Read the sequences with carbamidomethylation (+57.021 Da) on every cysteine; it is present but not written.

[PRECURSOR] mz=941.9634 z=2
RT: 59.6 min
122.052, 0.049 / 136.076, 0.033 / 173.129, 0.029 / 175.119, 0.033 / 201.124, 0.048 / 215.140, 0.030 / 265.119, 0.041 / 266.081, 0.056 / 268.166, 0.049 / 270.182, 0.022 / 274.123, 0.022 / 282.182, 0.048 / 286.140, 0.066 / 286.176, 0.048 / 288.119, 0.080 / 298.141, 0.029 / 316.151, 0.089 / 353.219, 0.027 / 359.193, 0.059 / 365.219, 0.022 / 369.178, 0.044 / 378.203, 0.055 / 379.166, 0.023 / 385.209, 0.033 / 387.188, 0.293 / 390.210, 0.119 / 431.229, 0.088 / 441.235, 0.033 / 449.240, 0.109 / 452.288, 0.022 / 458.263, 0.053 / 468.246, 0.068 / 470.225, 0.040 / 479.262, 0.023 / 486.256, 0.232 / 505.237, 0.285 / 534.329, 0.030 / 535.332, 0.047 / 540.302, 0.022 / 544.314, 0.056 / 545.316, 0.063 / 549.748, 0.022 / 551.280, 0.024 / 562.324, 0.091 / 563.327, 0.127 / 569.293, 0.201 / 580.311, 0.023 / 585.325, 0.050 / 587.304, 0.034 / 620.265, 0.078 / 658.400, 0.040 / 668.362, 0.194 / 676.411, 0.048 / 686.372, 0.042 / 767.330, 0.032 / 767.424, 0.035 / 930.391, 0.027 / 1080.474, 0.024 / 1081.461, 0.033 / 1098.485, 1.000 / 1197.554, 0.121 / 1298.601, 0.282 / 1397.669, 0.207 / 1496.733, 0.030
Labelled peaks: 175.119 is y1 +R, 390.210 is y3 +SQ, 505.237 is y4 +D, 620.265 is y5 +N[Deamidated], 767.330 is y6 +F, 930.391 is y7 +Y, 1098.485 is y9 +PA, 549.748 is y9++, 1197.554 is y10 +V, 1298.601 is y11 +T, 1397.669 is y12 +V, 1496.733 is y13 +V, 201.124 is b2 +VT, 316.151 is b3 +D, 387.188 is b4 +A, 486.256 is b5 +V, 585.325 is b6 +V, 686.372 is b7 +T, 1080.474 is y9-H2O, 1081.461 is y9-NH3, 298.141 is b3-H2O, 369.178 is b4-H2O, 468.246 is b5-H2O, 668.362 is b7-H2O, 767.424 is b8-H2O, 173.129 is a2, 359.193 is a4, 458.263 is a5, 268.166 is int VPA, 270.182 is int AVV, 286.140 is int DAV, 288.119 is int TDA, 385.209 is int DAVV, 431.229 is int VPAY, 136.076 is Y immonium
Candidate peptides:
1) VTDAVVTVPAYFN[Deamidated]DSQR (99%)
Calculated mass: 1881.9109 Da
Precursor mass error: +0.7 ppm
Residues the ladder does not order: V1-T2, P9-A10, S15-Q16

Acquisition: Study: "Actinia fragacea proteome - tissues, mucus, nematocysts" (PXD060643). Sample source (organism): Actinia fragacea. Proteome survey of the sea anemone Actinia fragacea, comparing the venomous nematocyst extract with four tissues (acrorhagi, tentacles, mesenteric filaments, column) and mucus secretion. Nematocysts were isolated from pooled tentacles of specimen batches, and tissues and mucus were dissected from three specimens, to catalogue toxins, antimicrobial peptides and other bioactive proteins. Sample conditions: extract: SDT buffer protein extract, trypsin digest. Enzyme used for proteolysis: trypsin. Spectra were acquired by HCD fragmentation; the instrument was Q Exactive HF.